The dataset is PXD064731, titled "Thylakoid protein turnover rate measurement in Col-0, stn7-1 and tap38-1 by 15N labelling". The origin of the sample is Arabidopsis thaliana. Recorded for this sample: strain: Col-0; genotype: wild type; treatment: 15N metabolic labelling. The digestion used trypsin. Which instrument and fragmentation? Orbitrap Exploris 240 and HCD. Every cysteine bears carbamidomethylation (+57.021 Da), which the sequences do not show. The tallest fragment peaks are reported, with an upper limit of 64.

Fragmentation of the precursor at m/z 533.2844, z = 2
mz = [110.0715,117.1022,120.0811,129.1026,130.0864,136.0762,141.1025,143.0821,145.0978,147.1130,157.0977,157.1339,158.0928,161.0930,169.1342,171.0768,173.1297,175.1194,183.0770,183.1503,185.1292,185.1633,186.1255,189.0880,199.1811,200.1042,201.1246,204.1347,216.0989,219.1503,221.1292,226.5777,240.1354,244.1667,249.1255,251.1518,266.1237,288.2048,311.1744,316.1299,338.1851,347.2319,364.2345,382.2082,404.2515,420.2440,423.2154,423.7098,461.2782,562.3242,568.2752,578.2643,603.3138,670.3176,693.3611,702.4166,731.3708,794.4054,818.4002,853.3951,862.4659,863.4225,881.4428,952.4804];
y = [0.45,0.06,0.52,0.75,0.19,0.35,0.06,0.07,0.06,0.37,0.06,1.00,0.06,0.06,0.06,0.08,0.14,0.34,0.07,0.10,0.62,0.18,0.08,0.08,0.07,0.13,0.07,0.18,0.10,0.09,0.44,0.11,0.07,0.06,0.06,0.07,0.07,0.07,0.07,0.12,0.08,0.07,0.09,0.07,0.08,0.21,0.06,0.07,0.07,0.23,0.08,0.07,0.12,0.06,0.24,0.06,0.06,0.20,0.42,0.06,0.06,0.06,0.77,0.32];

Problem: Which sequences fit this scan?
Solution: LASTMTNSLK
Confidence in the match: 0.99

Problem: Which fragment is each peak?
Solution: y1-H2O 129.1026 | y1-NH3 130.0864 | y1 147.1130 | a2 157.1339 | b2 185.1292 | a3 244.1667 | y3 347.2319 | y4 461.2782 | y5 562.3242 | y6 693.3611 | y7 794.4054 | y8-H2O 863.4225 | y8 881.4428 | y9 952.4804

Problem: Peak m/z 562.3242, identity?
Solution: That's y5 at m/z 562.3242, in other words the last 5 residues (TNSLK), charge 1+.

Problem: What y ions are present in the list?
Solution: y1, y3, y4, y5, y6, y7, y8 and y9.